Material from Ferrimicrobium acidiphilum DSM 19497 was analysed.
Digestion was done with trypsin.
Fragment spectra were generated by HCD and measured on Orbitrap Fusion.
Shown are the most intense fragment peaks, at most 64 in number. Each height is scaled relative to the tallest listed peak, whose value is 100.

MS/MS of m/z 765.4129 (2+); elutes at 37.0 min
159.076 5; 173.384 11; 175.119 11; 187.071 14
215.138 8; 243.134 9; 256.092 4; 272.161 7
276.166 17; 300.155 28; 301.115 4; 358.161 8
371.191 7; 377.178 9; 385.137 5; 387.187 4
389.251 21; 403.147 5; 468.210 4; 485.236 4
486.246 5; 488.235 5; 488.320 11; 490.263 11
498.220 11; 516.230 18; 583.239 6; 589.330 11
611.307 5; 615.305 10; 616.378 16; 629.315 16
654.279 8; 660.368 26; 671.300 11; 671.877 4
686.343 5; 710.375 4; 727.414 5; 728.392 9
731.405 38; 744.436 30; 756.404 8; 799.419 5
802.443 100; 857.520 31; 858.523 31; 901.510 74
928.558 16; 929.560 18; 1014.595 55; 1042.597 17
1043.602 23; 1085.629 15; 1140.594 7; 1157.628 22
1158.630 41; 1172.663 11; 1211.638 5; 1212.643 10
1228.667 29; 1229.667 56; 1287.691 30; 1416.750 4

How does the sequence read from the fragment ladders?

The uncharged mass of the precursor at m/z 765.4129 (2+) is 1528.811 Da.

y series, C-terminal residue first, counted from water plus a proton (19.018):
y1 175.119: +156.101 = R
y3 377.178: +202.059 = tentatively A + M, or D + S, order unknown
y4 490.263: +113.085 = L/I
y5 589.330: +99.067 = V
y6 660.368: +71.038 = A
y7 731.405: +71.037 = A
y8 802.443: +71.038 = A
y9 901.510: +99.067 = V
y10 1014.595: +113.085 = L/I
y11 1085.629: +71.034 = A
y12 1172.663: +87.034 = S
y13 1287.691: +115.028 = D
Last y ion to whole peptide (MH+): 242.13 = tentatively E + L/I, or K + N, order unknown

b series (read from the N-terminus; start 1.007, a proton):
b2 243.134: +242.127 = tentatively E + L/I, or K + N, order unknown
b3 358.161: +115.027 = D
b5 516.230: +158.069 = tentatively A + S, or G + T, order unknown
b6 629.315: +113.085 = L/I
b8 799.419: +170.104 = tentatively A + V, or G + L/I, order unknown

Sequence with mass gaps: [gap 242.127]DSALVAAAVL[gap 202.059]R. L stands for leucine or isoleucine, which have the same mass.

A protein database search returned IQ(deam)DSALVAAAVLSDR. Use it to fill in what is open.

242.127 Da is IQ(deam), whose residues add up to 242.127.
202.059 Da is SD, whose residues add up to 202.059.
Peptide mass: 1528.810 Da (calculated).

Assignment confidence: 0.99
Identified fragments: 159.076 int SA, 175.119 y1, 215.138 a2, 243.134 b2, 272.161 int SAL, 358.161 b3, 377.178 y3, 387.187 int DSAL, 403.147 int Q(deam)DSA, 488.235 a5, 490.263 y4, 498.220 b5-H2O, 516.230 b5, 589.330 y5, 611.307 b6-H2O, 629.315 b6, 660.368 y6, 710.375 b7-H2O, 731.405 y7, 756.404 precursor-H2O++, 799.419 b8, 802.443 y8, 901.510 y9, 1014.595 y10, 1085.629 y11, 1172.663 y12, 1287.691 y13